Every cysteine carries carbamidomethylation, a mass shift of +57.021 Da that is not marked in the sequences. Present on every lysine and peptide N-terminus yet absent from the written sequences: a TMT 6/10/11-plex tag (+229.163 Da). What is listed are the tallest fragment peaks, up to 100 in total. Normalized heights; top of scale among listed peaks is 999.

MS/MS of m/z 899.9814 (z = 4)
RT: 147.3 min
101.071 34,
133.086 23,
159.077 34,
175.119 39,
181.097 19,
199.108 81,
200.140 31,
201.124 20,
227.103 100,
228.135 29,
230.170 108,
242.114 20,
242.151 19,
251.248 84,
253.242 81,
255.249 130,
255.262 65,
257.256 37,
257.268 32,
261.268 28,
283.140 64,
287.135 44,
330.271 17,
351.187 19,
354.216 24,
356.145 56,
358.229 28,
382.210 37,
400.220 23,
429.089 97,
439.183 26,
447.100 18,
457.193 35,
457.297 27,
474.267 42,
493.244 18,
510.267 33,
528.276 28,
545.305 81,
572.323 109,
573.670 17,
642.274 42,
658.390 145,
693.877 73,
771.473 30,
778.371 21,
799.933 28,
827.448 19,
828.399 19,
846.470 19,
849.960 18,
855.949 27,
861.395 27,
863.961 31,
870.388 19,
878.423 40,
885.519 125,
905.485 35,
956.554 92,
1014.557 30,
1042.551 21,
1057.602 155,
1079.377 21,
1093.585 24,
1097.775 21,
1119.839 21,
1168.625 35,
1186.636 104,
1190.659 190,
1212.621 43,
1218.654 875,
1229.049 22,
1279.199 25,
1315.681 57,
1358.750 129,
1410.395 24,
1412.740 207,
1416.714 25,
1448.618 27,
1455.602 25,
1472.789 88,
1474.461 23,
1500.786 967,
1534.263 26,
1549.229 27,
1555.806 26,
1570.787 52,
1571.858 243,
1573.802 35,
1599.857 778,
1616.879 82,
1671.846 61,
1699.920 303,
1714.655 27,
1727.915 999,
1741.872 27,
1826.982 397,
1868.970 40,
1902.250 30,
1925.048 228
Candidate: GAVDECKPANVQVVTGTPEETANILAGLER, 0.99
Chemical formula: C148[13C]8H260N40[15N]2O52S
Bond coverage: 22 of 29
Observed mass: 3595.896 Da
Order taken from the database: G1-A2, E5-C6, P8-A9, T15-T17, G27-E29
Fragment matches: 101.071 (immonium Q) | 159.077 (TG internal) | 175.119 (y1) | 181.097 (TP-H2O internal) | 199.108 (TP internal) | 200.140 (VQ-CO internal) | 201.124 (VT internal) | 227.103 (PE internal) | 228.135 (VQ internal) | 230.170 (intact tag) | 242.151 (LAG internal) | 283.140 (PAN internal) | 287.135 (y2-NH3) | 356.145 (PEE internal) | 358.229 (b2) | 382.210 (PANV internal) | 400.220 (y3-NH3) | 457.193 (TPEE internal) | 457.297 (b3) | 474.267 (y4) | 510.267 (PANVQ internal) | 528.276 (y5-NH3) | 545.305 (y5) | 572.323 (b4) | 642.274 (PEETAN internal) | 658.390 (y6) | 693.877 (b9^2+) | 771.473 (y7) | 855.949 (b12-NH3^2+) | 861.395 (b6) | 885.519 (y8) | 905.485 (b13-NH3^2+) | 956.554 (y9) | 1057.602 (y10) | 1168.625 (y11-H2O) | 1186.636 (y11) | 1190.659 (a7) | 1218.654 (b7) | 1315.681 (y12) | 1412.740 (y13) | 1472.789 (a10) | 1500.786 (b10) | 1571.858 (a11) | 1599.857 (b11) | 1671.846 (y16) | 1699.920 (a12) | 1727.915 (b12) | 1826.982 (b13)

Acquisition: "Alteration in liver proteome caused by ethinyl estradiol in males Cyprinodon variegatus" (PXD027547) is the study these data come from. Sample organism: Cyprinodon variegatus. Conditions of this sample: run type: fraction series; material: liver; sex: male; TMT mix: 5 ethinyl estradiol 100 ng/L pools and 5 solvent control (DMSO) pools; time: 7 days exposure. The sample was digested using trypsin. The peptides were measured on LTQ Orbitrap Elite.